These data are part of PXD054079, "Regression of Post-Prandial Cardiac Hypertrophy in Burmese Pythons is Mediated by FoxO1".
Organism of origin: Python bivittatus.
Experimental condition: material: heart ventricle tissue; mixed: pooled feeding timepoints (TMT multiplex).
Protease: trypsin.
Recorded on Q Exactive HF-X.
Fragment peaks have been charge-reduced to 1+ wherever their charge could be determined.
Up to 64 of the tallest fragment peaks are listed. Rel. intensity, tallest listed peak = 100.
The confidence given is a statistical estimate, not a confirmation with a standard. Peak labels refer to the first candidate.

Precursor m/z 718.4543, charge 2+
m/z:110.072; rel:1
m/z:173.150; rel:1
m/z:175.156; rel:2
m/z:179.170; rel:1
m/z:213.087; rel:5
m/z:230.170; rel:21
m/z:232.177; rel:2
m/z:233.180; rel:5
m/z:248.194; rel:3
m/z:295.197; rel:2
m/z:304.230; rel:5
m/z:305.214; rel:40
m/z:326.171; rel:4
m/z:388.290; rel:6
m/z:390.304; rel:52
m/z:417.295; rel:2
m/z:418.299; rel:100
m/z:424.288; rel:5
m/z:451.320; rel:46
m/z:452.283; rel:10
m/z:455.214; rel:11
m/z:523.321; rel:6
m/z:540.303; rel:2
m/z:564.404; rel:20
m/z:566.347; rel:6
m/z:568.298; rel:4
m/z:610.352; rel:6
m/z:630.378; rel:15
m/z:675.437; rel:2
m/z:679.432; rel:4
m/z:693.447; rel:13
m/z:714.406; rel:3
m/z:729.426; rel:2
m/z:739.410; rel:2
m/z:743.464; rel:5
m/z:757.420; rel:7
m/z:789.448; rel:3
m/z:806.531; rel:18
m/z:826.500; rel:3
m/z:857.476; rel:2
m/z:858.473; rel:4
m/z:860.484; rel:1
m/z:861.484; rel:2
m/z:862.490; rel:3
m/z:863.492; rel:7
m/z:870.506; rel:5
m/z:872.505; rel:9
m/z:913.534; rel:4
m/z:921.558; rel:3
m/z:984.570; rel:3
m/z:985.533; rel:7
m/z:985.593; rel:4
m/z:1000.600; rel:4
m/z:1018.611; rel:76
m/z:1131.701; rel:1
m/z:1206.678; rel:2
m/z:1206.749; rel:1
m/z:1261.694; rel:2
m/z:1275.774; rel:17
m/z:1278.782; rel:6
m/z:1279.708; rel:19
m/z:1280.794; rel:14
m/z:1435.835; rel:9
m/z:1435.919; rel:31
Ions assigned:
- y1, 451.320
- y2, 564.404
- y3, 693.447
- y4, 806.531
- y5, 921.558
- y6, 1018.611
- b1, 418.299
- b3, 630.378
- b4, 743.464
- b5, 872.505
- b6, 985.593
- y3-H2O, 675.437
- y6-H2O, 1000.600
- a1, 390.304
- p, 1435.919
- int PD, 213.087
- int PDI, 326.171
- int PDIE, 455.214
- int PDIEI, 568.298
- cleaved tag, 305.214
Assignment: [TMTpro]-IPDIEIK[TMTpro]
Confidence: 90%
Close rivals: [TMTpro]-IPDIELK[TMTpro] (10%)
PTMs: a TMTpro tag on the N-terminus and a TMTpro tag on K7
Molecular formula: C54[13C]14H116N10[15N]4O18
Precursor mass error: -0.2 ppm
Backbone bonds with an ion: 6 of 6
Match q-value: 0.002